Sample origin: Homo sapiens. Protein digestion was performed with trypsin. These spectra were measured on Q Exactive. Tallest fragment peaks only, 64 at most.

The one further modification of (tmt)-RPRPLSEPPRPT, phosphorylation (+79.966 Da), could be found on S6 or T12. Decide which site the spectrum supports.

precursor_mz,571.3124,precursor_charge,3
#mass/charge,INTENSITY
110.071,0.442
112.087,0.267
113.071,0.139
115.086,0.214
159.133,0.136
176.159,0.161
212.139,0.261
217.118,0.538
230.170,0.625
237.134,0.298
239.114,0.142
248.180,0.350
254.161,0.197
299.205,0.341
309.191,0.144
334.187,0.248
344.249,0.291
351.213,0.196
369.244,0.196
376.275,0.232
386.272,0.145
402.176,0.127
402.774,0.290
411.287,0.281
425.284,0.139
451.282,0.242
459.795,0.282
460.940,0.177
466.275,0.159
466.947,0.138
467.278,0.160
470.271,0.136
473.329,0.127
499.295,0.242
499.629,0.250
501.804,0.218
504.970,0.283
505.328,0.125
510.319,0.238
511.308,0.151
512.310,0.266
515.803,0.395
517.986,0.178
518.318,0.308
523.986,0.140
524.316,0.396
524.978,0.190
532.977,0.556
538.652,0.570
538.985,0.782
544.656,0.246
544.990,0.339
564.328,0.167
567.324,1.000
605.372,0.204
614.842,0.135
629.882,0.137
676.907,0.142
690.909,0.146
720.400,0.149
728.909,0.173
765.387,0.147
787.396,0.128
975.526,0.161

When tested against y2 at 217.118, y4 at 470.271 and y5 at 567.324, the placement at S6 holds and the placement at T12 does not. Answer: S6 ((tmt)-RPRPLS(ph)EPPRPT).

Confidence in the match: almost certain, 99%
Annotation: 112.09 [R-NH3 immonium]; 217.12 [y2]; 230.17 [whole tag]; 351.21 [internal PRP]; 386.27 [b1]; 425.28 [b5²⁺]; 459.80 [b6-H3PO4²⁺]; 470.27 [y4]; 524.32 [b7-H3PO4²⁺]; 538.65 [precursor-H3PO4³⁺]; 538.99 [precursor-H3PO4³⁺ iso1]; 567.32 [y5]; 614.84 [y11-H3PO4²⁺]; 765.39 [y7-H3PO4]; 975.53 [y9-H3PO4]